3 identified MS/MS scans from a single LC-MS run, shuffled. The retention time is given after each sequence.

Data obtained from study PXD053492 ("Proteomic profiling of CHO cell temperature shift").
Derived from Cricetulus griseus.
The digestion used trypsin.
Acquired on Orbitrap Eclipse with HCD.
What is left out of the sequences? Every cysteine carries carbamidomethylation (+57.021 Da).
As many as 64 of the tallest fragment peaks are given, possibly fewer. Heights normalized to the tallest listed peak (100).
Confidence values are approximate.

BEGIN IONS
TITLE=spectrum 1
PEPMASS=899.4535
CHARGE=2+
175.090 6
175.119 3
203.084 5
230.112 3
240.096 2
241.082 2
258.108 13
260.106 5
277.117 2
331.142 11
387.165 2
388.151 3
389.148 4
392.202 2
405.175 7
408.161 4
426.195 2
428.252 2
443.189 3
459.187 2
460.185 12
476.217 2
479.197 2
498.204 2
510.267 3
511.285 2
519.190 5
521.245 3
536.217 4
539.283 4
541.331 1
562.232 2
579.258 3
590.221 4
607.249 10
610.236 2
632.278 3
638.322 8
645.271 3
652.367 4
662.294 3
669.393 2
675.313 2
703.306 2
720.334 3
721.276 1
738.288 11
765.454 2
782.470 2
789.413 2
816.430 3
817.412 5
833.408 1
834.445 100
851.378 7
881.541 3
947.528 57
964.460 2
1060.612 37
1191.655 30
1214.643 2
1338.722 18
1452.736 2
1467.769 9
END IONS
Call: AMQEFMILPVGASTFR - 0.99
Interpreted peaks: 175.12 = y1, 510.27 = y4, 638.32 = y6, 834.45 = y8, 947.53 = y9, 1060.61 = y10, 1191.66 = y11, 1338.72 = y12, 1467.77 = y13, 203.08 = b2, 331.14 = b3, 460.19 = b4, 607.25 = b5, 738.29 = b6, 851.38 = b7, 964.46 = b8, 816.43 = y8-H2O, 817.41 = y8-NH3, 789.41 = y14-H2O²⁺, 590.22 = b5-NH3, 175.09 = a2, 579.26 = a5, 230.11 = internal-QE-CO, 240.10 = internal-QE-H2O, 258.11 = internal-QE, 260.11 = internal-MQ, 277.12 = internal-EF, 387.17 = internal-QEF-H2O, 389.15 = internal-MQE, 392.20 = internal-FMI, 405.18 = internal-QEF, 408.16 = internal-EFM, 521.25 = internal-EFMI, 536.22 = internal-MQEF
Elution time: 117.4 minutes

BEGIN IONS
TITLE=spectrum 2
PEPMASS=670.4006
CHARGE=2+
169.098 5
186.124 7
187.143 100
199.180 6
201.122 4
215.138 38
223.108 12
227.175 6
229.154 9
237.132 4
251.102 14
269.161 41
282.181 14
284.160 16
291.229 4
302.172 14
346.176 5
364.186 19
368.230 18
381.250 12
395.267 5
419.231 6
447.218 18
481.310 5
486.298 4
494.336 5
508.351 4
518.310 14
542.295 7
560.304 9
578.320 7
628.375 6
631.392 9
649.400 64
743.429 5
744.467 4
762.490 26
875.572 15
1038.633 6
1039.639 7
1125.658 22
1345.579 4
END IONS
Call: TLSYLLPAIVHI - 0.99
Interpreted peaks: 269.16 = y2, 368.23 = y3, 481.31 = y4, 649.40 = y6, 762.49 = y7, 875.57 = y8, 1038.63 = y9, 1125.66 = y10, 215.14 = b2, 302.17 = b3, 578.32 = b5, 284.16 = b3-H2O, 447.22 = b4-H2O, 560.30 = b5-H2O, 187.14 = a2, 169.10 = internal-PA, 199.18 = internal-LL-CO, 201.12 = internal-LS, 223.11 = internal-SY-CO, 227.18 = internal-LL, 237.13 = internal-VH, 251.10 = internal-SY, 282.18 = internal-LPA, 346.18 = internal-LSY-H2O, 364.19 = internal-LSY, 381.25 = internal-PAIV, 395.27 = internal-LLPA, 518.31 = internal-PAIVH, 1039.64 = y9 isotope
Elution time: 124.4 minutes

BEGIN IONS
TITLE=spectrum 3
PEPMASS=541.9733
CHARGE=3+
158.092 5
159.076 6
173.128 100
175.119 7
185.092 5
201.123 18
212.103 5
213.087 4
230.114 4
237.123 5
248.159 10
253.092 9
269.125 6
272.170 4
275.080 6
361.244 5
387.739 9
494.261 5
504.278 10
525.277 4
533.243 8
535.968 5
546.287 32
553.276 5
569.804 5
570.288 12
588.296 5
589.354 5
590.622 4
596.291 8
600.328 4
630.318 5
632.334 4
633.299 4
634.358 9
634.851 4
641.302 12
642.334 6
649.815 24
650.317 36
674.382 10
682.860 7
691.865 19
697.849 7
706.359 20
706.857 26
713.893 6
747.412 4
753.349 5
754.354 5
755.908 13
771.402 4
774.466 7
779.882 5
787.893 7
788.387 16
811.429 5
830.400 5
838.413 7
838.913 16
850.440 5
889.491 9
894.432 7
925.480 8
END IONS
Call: IKDHLQN[Deamidated]GKLDLTK - 0.98
Interpreted peaks: 248.16 = y2, 361.24 = y3, 589.35 = y5, 774.47 = y7, 387.74 = y7²⁺, 889.49 = y8, 634.36 = y11²⁺, 691.87 = y12²⁺, 755.91 = y13²⁺, 504.28 = y13³⁺, 850.44 = b7, 632.33 = b11²⁺, 682.86 = y12-H2O²⁺, 535.97 = p-H2O³⁺
Elution time: 39.0 minutes